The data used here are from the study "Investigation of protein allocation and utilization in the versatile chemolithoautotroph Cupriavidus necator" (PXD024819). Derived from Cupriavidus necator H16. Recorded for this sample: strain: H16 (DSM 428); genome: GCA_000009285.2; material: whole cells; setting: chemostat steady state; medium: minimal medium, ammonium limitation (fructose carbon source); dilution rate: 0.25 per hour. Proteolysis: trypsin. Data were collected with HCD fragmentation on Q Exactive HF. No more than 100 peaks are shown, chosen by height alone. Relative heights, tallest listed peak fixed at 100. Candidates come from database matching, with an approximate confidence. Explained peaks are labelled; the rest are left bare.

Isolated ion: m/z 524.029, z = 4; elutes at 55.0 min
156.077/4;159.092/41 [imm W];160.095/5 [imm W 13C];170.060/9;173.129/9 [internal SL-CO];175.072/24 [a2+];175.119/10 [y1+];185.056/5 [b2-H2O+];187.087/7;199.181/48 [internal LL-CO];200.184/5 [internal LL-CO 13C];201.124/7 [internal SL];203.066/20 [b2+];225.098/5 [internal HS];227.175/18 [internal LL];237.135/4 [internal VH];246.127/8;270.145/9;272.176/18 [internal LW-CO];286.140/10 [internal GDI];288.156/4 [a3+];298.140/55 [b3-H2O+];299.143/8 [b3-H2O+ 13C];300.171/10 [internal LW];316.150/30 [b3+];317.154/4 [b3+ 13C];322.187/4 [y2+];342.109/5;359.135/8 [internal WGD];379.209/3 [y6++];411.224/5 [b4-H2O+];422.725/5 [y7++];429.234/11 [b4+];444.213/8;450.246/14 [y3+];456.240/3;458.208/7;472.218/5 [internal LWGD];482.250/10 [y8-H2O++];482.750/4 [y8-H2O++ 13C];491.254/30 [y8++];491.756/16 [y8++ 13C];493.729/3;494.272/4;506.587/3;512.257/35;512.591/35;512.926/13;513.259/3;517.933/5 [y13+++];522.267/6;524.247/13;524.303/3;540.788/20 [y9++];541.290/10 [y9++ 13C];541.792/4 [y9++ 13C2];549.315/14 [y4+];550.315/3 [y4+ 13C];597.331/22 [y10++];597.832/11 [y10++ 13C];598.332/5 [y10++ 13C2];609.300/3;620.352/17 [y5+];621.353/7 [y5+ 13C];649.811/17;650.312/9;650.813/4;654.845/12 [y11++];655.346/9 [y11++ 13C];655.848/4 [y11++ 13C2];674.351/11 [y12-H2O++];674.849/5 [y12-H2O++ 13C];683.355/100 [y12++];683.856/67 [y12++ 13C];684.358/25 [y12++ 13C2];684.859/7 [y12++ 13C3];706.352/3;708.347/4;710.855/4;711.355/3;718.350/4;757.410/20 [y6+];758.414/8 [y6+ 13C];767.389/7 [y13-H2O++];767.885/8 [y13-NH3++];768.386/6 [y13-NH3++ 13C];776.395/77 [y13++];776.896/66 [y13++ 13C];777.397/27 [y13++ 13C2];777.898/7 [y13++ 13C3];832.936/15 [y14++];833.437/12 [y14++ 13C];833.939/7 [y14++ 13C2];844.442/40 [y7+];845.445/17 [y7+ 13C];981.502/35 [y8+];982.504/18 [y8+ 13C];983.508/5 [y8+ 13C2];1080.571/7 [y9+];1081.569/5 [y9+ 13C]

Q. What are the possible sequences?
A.
  DSLLLWGDIVHSHAVQFR, 99%